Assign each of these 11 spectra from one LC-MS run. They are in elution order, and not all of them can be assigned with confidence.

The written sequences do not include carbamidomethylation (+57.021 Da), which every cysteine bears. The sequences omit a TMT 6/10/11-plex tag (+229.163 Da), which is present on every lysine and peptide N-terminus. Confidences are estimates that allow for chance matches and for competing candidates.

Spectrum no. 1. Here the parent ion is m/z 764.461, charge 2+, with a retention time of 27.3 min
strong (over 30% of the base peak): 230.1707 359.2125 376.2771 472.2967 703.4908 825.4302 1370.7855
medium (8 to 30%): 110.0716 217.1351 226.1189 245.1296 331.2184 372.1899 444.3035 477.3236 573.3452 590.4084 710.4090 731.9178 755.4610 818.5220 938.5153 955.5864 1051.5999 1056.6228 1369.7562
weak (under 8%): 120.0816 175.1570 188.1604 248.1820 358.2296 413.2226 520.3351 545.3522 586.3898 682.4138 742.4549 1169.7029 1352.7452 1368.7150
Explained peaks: 110.0716 is H immonium, 230.1707 is cleaved tag, 331.2184 is a1, 359.2125 is b1, 376.2771 is y1, 413.2226 is b5^2+, 444.3035 is a2, 472.2967 is b2, 477.3236 is y2, 545.3522 is a3, 573.3452 is b3, 590.4084 is y3, 682.4138 is a4, 703.4908 is y4, 710.4090 is b4, 755.4610 is precursor-18^2+, 818.5220 is y5, 825.4302 is b5, 938.5153 is b6, 955.5864 is y6, 1051.5999 is b7, 1056.6228 is y7, 1169.7029 is y8
Peptide: ELTHDIITK (0.99)
Chemical formula: C63[13C]8H120N14[15N]2O20
Calculated mass: 1526.9074 Da
Cleavage: one end was not made by the enzyme
Order not fixed by the main ion series: none

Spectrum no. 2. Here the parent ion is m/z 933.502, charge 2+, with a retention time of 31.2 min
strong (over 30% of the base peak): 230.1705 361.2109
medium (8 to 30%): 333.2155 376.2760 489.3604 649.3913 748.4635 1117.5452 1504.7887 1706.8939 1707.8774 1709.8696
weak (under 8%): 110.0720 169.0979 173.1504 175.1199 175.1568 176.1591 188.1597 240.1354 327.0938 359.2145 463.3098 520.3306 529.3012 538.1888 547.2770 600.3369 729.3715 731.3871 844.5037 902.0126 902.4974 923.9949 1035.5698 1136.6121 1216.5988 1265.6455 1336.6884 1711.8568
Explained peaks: 169.0979 is internal-PA, 230.1705 is cleaved tag, 240.1354 is internal-PAA, 333.2155 is a1, 361.2109 is b1, 376.2760 is y1, 489.3604 is y2, 529.3012 is b3, 600.3369 is b4, 649.3913 is y3, 729.3715 is b5, 748.4635 is y4, 923.9949 is precursor-18^2+, 1035.5698 is y7, 1117.5452 is b9, 1136.6121 is y8, 1216.5988 is b10, 1336.6884 is y10, 1504.7887 is y12
Peptide: MPAAETTGEVCLK isolated at M+1 (0.99)
Chemical formula: C74[13C]8H139N17[15N]2O25S2
Calculated mass: 1863.9840 Da
Order not fixed by the main ion series: P2-A3, T7-E9

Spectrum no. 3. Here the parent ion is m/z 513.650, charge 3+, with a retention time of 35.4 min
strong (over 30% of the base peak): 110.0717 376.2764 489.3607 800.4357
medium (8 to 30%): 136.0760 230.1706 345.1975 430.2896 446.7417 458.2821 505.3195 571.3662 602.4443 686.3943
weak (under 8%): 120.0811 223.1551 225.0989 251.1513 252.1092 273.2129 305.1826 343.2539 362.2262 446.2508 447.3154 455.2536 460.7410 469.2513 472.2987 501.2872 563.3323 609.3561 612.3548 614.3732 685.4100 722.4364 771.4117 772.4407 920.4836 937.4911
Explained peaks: 110.0717 is H immonium, 223.1551 is internal-HI-28, 230.1706 is cleaved tag, 251.1513 is internal-HI, 252.1092 is internal-NH, 345.1975 is b1, 376.2764 is y1, 430.2896 is a2, 458.2821 is b2, 460.7410 is b6-17^2+, 469.2513 is b6^2+, 489.3607 is y2, 571.3662 is b3, 602.4443 is y3, 686.3943 is b4, 772.4407 is a5, 800.4357 is b5, 937.4911 is b6
Peptide: DLLN[Deamidated]NHILK (0.55); else DLLNN[Deamidated]HILK (0.40)
Too few site-determining ions to place the modification firmly.

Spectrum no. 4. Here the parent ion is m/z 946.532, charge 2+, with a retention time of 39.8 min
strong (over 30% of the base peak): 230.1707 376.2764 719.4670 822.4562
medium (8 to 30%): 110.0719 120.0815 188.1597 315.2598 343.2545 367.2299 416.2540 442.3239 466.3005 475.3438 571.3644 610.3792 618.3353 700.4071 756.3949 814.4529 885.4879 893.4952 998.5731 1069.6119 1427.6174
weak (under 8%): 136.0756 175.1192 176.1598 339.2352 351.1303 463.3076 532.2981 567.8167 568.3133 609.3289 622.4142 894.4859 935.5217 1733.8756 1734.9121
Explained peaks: 120.0815 is F immonium, 230.1707 is cleaved tag, 315.2598 is a1, 343.2545 is b1, 376.2764 is y1, 442.3239 is b2, 463.3076 is y2, 571.3644 is b3, 610.3792 is y3, 700.4071 is b4, 814.4529 is b5, 822.4562 is y5, 885.4879 is b6, 893.4952 is y6, 998.5731 is b7, 1069.6119 is b8
Peptide: LVEENALAPDFSK isolated at M+1 (0.99)
Chemical formula: C80[13C]8H141N17[15N]2O26
Calculated mass: 1890.0504 Da
Order not fixed by the main ion series: P9-D10

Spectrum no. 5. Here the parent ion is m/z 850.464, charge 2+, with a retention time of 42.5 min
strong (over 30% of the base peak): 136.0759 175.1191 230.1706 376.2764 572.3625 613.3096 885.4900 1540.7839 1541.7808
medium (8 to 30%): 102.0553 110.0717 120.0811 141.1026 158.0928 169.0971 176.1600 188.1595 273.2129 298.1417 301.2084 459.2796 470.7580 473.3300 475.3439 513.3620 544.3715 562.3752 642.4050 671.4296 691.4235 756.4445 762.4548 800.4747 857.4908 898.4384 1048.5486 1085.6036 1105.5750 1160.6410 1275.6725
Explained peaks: 102.0553 is E immonium, 120.0811 is F immonium, 136.0759 is Y immonium, 158.0928 is y1-17, 175.1191 is y1, 230.1706 is cleaved tag, 273.2129 is a1, 301.2084 is b1, 459.2796 is b3, 572.3625 is b4, 613.3096 is y4, 671.4296 is b5, 800.4747 is b6, 857.4908 is b7, 898.4384 is y7, 1085.6036 is b9
Peptide: ATGLVEGLDYQFR isolated at M+2 (0.99)
Chemical formula: C74[13C]4H121N18[15N]O23
Calculated mass: 1696.8987 Da
Order not fixed by the main ion series: T2-G3, L8-D9, Y10-F12

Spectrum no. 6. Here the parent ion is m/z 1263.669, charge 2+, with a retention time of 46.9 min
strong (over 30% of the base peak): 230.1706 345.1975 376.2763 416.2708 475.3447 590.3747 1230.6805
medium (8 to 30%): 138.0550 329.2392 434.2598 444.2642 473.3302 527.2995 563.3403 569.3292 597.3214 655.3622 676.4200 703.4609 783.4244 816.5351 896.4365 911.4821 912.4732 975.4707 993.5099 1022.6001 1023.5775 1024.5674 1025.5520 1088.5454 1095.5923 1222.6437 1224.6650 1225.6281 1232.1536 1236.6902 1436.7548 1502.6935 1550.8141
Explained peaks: 230.1706 is cleaved tag, 345.1975 is b1, 376.2763 is y1, 416.2708 is a2, 444.2642 is b2, 475.3447 is y2, 527.2995 is b3-64, 590.3747 is y3, 655.3622 is b4-64, 703.4609 is y4, 816.5351 is y5, 911.4821 is b6-64, 975.4707 is b6, 1088.5454 is b7, 1095.5923 is b8-64, 1236.6902 is y8, 1436.7548 is y10
Peptide: DVM[Oxidation]QQQLAEYQELLDVK isolated at M+2 (0.70); else DVM[Oxidation]QQQLAEYQ[Deamidated]ELLDVK isolated at M+1 (0.20)
The 1 Da shift has two readings: isotope or deamidation.

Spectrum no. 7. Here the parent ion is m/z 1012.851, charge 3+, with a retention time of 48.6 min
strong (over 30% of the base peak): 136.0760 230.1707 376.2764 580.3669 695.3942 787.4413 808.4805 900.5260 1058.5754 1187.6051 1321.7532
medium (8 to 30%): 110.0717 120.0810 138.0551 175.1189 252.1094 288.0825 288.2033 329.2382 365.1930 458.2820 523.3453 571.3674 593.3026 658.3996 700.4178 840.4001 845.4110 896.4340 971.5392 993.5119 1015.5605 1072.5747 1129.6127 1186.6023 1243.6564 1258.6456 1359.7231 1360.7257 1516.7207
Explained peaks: 120.0810 is F immonium, 136.0760 is Y immonium, 230.1707 is cleaved tag, 288.0825 is internal-N[Deamidated]GD, 329.2382 is b1, 376.2764 is y1, 458.2820 is b2, 523.3453 is y2, 571.3674 is b3, 580.3669 is y3, 658.3996 is b4, 695.3942 is y4, 787.4413 is b5, 808.4805 is y5, 900.5260 is b6, 971.5392 is y6, 1015.5605 is b7, 1058.5754 is y7, 1072.5747 is b8, 1129.6127 is y8, 1187.6051 is b9, 1243.6564 is y9, 1258.6456 is b10
Peptide: VELSEIN[Deamidated]GDAGSNYINASYIDGFK isolated at M+1 (0.90)
Chemical formula: C129[13C]8H209N29[15N]2O46
Calculated mass: 3034.5177 Da
Order not fixed by the main ion series: G11-I15

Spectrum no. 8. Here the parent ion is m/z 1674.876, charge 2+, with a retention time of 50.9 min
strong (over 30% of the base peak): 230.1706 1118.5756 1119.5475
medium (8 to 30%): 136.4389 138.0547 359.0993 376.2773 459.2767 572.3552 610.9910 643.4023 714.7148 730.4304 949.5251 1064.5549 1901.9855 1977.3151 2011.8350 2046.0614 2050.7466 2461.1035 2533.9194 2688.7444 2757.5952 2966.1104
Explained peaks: 230.1706 is cleaved tag, 376.2773 is y1, 459.2767 is b2, 572.3552 is b3, 643.4023 is b4, 730.4304 is b5, 949.5251 is y6, 1064.5549 is y7, 1118.5756 is b8
Peptide: TQLASWSDPTEETGPVAGILDTETLEK isolated at M+2 (0.90)
Chemical formula: C141[13C]8H238N32[15N]2O52
Calculated mass: 3345.7233 Da
Order not fixed by the main ion series: T1-Q2, W6-D8, P9-L20, T22-E26

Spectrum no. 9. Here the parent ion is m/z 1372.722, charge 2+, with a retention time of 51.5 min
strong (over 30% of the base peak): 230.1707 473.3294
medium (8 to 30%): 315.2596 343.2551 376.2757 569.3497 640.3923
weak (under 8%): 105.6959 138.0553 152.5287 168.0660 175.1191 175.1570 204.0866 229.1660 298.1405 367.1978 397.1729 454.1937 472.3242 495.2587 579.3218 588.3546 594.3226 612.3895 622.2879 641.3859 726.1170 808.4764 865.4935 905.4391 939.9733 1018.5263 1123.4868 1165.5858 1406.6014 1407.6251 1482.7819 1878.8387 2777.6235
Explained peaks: 230.1707 is cleaved tag, 298.1405 is internal-PEA, 315.2596 is a1, 343.2551 is b1, 376.2757 is y1, 397.1729 is internal-PPSD, 473.3294 is y2, 569.3497 is b3, 588.3546 is y3, 612.3895 is a4, 640.3923 is b4, 808.4764 is b6, 865.4935 is b7, 905.4391 is y6, 939.9733 is y15^2+, 1018.5263 is y7, 1165.5858 is y8, 1482.7819 is y11
Peptide: IPEAPAGPPSDFGLFLSDDDPK isolated at M+1 (0.99)
Chemical formula: C120[13C]8H193N25[15N]2O39
Calculated mass: 2742.4158 Da
Order not fixed by the main ion series: P2-E3, P5-A6, P8-D11, F12-L14, S17-D19

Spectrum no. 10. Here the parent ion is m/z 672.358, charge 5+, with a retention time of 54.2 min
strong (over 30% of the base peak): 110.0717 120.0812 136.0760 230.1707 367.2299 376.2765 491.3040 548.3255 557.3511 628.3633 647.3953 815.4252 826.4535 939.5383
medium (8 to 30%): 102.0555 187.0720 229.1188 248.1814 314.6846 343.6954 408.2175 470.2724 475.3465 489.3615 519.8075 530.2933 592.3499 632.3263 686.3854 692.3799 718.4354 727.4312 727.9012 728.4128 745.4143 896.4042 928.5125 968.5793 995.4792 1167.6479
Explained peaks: 102.0555 is E immonium, 110.0717 is H immonium, 136.0760 is Y immonium, 187.0720 is internal-GE, 230.1707 is cleaved tag, 314.6846 is y3^2+, 343.6954 is b4^2+, 367.2299 is b1, 376.2765 is y1, 408.2175 is b5^2+, 491.3040 is y2, 530.2933 is b2, 628.3633 is y3, 686.3854 is b4, 727.4312 is y4, 815.4252 is b5, 928.5125 is b6, 968.5793 is y6
Peptide: HYVGELYNYGVDHLGEEAILQVHDK isolated at M+1 (0.85)
Chemical formula: C147[13C]8H232N36[15N]2O45
Calculated mass: 3355.7243 Da
Order not fixed by the main ion series: V3-G4, Y7-I19, L20-Q21

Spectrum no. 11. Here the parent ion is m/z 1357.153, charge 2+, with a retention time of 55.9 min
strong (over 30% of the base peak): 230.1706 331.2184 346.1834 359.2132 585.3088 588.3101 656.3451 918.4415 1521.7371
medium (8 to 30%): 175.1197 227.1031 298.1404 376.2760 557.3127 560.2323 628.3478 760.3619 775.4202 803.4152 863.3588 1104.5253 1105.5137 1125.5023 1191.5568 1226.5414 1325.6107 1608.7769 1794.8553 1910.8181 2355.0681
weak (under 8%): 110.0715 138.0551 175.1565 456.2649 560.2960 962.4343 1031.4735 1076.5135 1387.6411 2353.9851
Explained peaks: 175.1197 is y1, 227.1031 is internal-PE, 230.1706 is cleaved tag, 298.1404 is internal-PEA, 331.2184 is a1, 346.1834 is y3, 359.2132 is b1, 456.2649 is b2, 557.3127 is a3, 560.2323 is internal-PEAFD, 585.3088 is b3, 588.3101 is y5, 628.3478 is a4, 656.3451 is b4, 775.4202 is a5, 803.4152 is b5, 863.3588 is y7, 918.4415 is b6, 962.4343 is y8, 1104.5253 is b7, 1125.5023 is y9, 1191.5568 is b8, 1226.5414 is y10, 1325.6107 is y11, 1521.7371 is y13, 1608.7769 is y14, 1794.8553 is y15
Peptide: EPEAFDWSPVVTYVCDLEGNR isolated at M+1 (0.99)
Chemical formula: C118[13C]4H179N28[15N]O39S
Calculated mass: 2711.2740 Da
Order not fixed by the main ion series: P9-V10, C15-D16, L17-E18, G19-N20

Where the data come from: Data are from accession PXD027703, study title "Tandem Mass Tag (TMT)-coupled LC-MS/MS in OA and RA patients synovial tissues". The material is from Homo sapiens. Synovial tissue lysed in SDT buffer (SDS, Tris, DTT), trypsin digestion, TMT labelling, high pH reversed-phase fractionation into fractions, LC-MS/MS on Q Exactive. Sample details: run type: fraction series; material: synovial tissue; mixed groups: rheumatoid arthritis pools and osteoarthritis pools; extract: high pH reversed-phase peptide fraction. Proteins were digested with trypsin. Precursors were fragmented using HCD; instrument: Q Exactive.